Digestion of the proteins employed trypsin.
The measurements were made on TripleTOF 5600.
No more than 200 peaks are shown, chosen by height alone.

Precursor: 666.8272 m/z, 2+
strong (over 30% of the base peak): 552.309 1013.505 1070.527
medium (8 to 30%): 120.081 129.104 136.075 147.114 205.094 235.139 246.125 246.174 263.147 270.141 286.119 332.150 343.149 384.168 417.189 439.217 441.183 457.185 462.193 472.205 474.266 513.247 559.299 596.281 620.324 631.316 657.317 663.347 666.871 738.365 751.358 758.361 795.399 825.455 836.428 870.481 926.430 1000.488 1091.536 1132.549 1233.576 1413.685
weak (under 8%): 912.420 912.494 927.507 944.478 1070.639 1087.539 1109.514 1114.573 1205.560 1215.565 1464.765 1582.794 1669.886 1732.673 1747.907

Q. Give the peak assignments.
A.
y1-H2O	129.104
immonium Y	136.075
y1	147.114
y3	439.217
y4	552.309
y9	1013.505
y10	1070.527
y11-H2O	1215.565
y11	1233.576

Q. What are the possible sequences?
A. VYGTSAMALYEK, probability 99%

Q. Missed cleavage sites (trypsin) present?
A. The peptide contains none.

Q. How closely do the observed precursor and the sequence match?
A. Taking 666.8288 as the calculated m/z, the error equals -2.5 ppm.

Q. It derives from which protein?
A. ATP synthase subunit gamma (LOC109110416, A0A8C1IJG7), residues 66 to 77; it is shared, with other genes numbering 1.